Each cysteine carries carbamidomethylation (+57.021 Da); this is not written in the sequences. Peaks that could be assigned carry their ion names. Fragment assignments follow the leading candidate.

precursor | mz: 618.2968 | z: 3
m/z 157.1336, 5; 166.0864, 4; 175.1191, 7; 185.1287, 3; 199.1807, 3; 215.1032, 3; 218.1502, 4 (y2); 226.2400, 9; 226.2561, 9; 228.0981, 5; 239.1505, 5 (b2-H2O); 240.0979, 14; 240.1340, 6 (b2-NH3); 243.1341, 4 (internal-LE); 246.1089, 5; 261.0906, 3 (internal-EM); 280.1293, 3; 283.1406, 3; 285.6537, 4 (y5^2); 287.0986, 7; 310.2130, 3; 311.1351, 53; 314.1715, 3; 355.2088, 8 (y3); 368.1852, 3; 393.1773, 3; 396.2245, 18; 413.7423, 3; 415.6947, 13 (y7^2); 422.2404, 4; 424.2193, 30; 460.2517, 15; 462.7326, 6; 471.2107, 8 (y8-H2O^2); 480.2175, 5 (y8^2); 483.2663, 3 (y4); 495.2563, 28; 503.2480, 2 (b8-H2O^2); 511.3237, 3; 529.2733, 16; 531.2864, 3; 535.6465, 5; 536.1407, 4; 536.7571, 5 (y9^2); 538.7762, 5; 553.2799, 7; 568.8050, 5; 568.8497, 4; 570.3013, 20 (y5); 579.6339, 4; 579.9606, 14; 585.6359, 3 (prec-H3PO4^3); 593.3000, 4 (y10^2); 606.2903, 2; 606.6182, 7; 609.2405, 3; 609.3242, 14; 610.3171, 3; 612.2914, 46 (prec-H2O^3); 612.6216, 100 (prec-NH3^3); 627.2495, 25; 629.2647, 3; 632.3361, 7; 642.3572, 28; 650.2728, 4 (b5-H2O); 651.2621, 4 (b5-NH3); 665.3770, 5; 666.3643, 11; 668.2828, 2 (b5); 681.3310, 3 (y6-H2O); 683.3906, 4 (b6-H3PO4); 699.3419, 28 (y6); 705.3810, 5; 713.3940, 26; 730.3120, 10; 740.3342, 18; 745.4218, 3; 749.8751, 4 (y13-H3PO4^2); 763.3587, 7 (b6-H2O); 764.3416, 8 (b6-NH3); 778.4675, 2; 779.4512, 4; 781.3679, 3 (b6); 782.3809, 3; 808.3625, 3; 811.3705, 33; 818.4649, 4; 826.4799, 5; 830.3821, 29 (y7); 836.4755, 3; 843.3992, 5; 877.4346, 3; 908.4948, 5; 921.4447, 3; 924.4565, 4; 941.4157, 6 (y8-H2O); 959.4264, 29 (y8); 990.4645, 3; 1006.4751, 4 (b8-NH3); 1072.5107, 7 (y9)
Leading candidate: QKS[+79.9663]LMLLEMESQHAK (confidence 0.99)
Chemical formula: C75H130N21O27PS2
Calculated monoisotopic mass: 1851.8624 Da
Precursor mass error: +3.3 ppm
Matched intensity: 40%
Bonds covered: 9 of 14
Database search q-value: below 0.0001
Observed mass: 1851.869 Da
Residues the ladder does not order: Q1-M5, A14-K15

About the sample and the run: The analysed material came from Arabidopsis thaliana. Recorded for this sample: strain: Col-0; genotype: wild type; material: shoot; treatment: abscisic acid (ABA); dose: 50 µM; time: 90 min; extract: phosphopeptide enrichment (HAMMOC). The protease here was trypsin. MS/MS on Q Exactive, fragmentation by HCD.